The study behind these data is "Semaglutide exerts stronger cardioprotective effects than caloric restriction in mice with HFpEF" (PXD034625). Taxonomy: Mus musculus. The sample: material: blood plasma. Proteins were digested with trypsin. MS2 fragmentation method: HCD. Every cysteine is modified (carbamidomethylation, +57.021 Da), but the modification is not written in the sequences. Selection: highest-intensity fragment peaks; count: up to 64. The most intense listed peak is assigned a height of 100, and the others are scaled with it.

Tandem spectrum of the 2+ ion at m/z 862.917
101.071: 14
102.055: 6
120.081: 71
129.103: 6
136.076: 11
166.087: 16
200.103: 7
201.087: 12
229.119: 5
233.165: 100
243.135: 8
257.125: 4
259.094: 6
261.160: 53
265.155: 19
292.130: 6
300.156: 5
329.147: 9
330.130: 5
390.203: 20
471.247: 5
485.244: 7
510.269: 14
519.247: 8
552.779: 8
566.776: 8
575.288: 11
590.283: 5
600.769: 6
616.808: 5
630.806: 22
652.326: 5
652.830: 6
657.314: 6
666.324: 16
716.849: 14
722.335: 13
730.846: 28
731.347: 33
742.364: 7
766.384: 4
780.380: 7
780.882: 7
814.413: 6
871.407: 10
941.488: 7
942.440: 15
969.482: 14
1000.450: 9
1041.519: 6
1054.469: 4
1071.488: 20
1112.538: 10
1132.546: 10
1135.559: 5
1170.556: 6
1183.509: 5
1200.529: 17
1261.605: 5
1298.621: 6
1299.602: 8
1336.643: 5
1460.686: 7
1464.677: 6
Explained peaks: y1 at 166.087; y2 at 265.155; y9 at 1135.559; y12 at 1464.677; b2 at 261.160; b3 at 390.203; b4 at 519.247; b5 at 590.283; b8 at 969.482; b8^2+ at 485.244; b9 at 1132.546; b9^2+ at 566.776; b10^2+ at 630.806; b11^2+ at 666.324; b12 at 1460.686; b12^2+ at 730.846; b13^2+ at 780.380; y5-H2O at 575.288; b7-H2O at 814.413; b11-H2O^2+ at 657.314; b12-NH3^2+ at 722.335; a2 at 233.165; a8 at 941.488; internal QA at 200.103; internal EA at 201.087; internal EV at 229.119; internal LE at 243.135; internal EE at 259.094; internal YQ at 292.130; internal AEV at 300.156; internal QAE at 329.147; internal EEA at 330.130; imm Q at 101.071; imm E at 102.055; imm F at 120.081; imm Y at 136.076; b12^2+ iso1 at 731.347; b13^2+ iso1 at 780.882
Top hit: FLEEAKNHYQAEVF
Reliability: 99%
Modifications: none; Calculated monoisotopic mass: 1723.8206 Da; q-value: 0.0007; Measured neutral mass: 1723.819 Da; Peptide ends: one end was not made by the enzyme